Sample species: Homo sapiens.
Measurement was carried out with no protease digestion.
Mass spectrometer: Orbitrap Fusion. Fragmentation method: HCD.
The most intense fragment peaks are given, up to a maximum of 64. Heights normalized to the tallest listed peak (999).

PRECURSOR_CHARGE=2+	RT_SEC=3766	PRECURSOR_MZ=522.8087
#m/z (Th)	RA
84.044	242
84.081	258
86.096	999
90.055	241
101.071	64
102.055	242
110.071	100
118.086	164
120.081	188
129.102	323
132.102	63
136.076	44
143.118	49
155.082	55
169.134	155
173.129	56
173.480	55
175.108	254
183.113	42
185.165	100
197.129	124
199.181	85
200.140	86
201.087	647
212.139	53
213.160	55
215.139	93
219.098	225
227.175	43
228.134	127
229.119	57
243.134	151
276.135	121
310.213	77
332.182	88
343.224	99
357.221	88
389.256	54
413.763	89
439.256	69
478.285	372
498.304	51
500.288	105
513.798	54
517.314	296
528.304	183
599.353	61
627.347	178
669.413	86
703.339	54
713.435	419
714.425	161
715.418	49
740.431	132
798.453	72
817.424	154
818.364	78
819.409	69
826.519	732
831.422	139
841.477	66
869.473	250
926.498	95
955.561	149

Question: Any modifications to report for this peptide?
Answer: No, none.

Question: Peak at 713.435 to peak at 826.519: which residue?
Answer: The interval measures 113.084 and matches leucine or isoleucine (L/I), residue mass 113.084.

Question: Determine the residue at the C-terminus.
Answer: Alanine (A).

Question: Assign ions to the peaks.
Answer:
90.06 → y1 +A
219.10 → y2 +E
332.18 → y3 +I
528.30 → y5 +PV
389.26 → b3 +KIF
517.31 → b4 +Q
713.44 → b6 +PV
357.22 → b6^2
826.52 → b7 +I
413.76 → b7^2
955.56 → b8 +E
478.29 → b8^2
201.09 → y2-H2O
500.29 → b4-NH3
513.80 → precursor-H2O^2
169.13 → int. PV-CO
185.17 → int. VI-CO
197.13 → int. PV
213.16 → int. VI
215.14 → int. IE-CO
243.13 → int. IE
276.14 → int. FQ
310.21 → int. PVI
439.26 → int. PVIE
84.04 → imm E-H2O
84.08 → imm K-NH3
86.10 → imm L/I
101.07 → imm Q
102.06 → imm E
120.08 → imm F

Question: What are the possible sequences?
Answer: KIFQPVIEA
Probability: 0.99
Likely interfering peptide: RVLEELEGV, 2+, precursor 522.29. Ions: y1 118.09, y2 175.11, b4 498.30, b5 627.35, b6 740.43, b7 869.47, b8 926.50